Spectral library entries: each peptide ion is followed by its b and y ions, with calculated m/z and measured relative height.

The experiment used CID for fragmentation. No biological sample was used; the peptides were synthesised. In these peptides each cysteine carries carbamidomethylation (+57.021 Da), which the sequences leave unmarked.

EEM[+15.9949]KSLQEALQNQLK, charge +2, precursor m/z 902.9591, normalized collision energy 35
388.26, 2285 y3 / 502.30, 2285 y4 / 621.25, 286 b5 / 630.36, 2571 y5 / 652.31, 571 b11^2 / 700.40, 1714 y12^2 / 734.34, 857 b6 / 743.44, 3427 y6 /
773.36, 571 b13^2 / 773.92, 5141 y13^2 / 814.48, 5141 y7 / 829.91, 1714 b14^2 / 838.44, 1714 y14^2 / 862.40, 9999 b7 / 943.52, 3999 y8 / 991.44, 1142 b8 /
1062.48, 571 b9 / 1071.58, 3427 y9 / 1175.56, 857 b10 / 1184.66, 3142 y10 / 1271.70, 6572 y11 / 1303.62, 1142 b11 / 1399.79, 857 y12 / 1417.66, 286 b12 /
1545.72, 286 b13

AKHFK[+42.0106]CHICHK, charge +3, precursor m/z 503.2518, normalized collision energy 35
147.11, 100 y1 / 200.14, 1500 b2 / 337.20, 200 b3 / 407.71, 200 b6^2 / 427.69, 400 y6^2 / 444.20, 400 y3 / 476.23, 800 b7^2 / 484.27, 2300 b4 /
512.74, 200 y7^2 / 532.78, 200 b8^2 / 557.29, 300 y4 / 586.28, 2099 y8^2 / 612.79, 500 b9^2 / 654.37, 200 b5 / 654.81, 9999 y9^2 / 681.32, 1300 b10^2 /
854.38, 100 y6

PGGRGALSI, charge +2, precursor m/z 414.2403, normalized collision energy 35
132.10, 1200 y1 / 155.08, 400 b2 / 219.13, 4499 y2 / 248.63, 4399 b6^2 / 305.18, 3899 b7^2 / 332.22, 300 y3 / 337.20, 200 y7^2 / 348.69, 7201 b8^2 /
368.20, 700 b4 / 403.26, 500 y4 / 425.23, 200 b5 / 496.26, 2099 b6 / 609.35, 9999 b7 / 673.40, 1100 y7 / 696.38, 3899 b8 / 730.42, 2900 y8

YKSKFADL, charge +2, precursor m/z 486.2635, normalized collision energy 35
247.13, 1700 y2 / 292.17, 2600 b2 / 363.20, 200 b6^2 / 379.20, 200 b3 / 404.73, 1100 y7^2 / 420.72, 4699 b7^2 / 465.23, 400 y4 / 507.29, 300 b4 /
593.33, 500 y5 / 654.36, 200 b5 / 680.36, 9999 y6 / 725.40, 900 b6 / 808.46, 400 y7 / 840.43, 700 b7

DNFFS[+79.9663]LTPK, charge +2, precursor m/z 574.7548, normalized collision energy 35
230.08, 3300 b2 / 244.17, 5400 y2 / 313.15, 600 y5^2 / 345.21, 4199 y3 / 377.15, 3000 b3 / 386.69, 9701 y6^2 / 458.30, 6601 y4 / 460.22, 3100 y7^2 /
517.24, 9999 y8^2 / 524.21, 3501 b4 / 625.30, 2700 y5 / 691.21, 900 b5 / 772.36, 5000 y6 / 804.30, 800 b6 / 905.34, 2300 b7 / 919.43, 3300 y7 /
1002.40, 900 b8

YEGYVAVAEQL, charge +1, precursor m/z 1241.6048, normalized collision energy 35
460.24, 200 y4 / 513.20, 200 b4 / 559.31, 800 y5 / 612.27, 500 b5 / 630.35, 1400 y6 / 683.30, 2099 b6 / 729.41, 500 y7 / 782.37, 5297 b7 /
853.41, 3601 b8 / 892.48, 100 y8 / 949.50, 700 y9 / 982.45, 6201 b9 / 1110.51, 9999 b10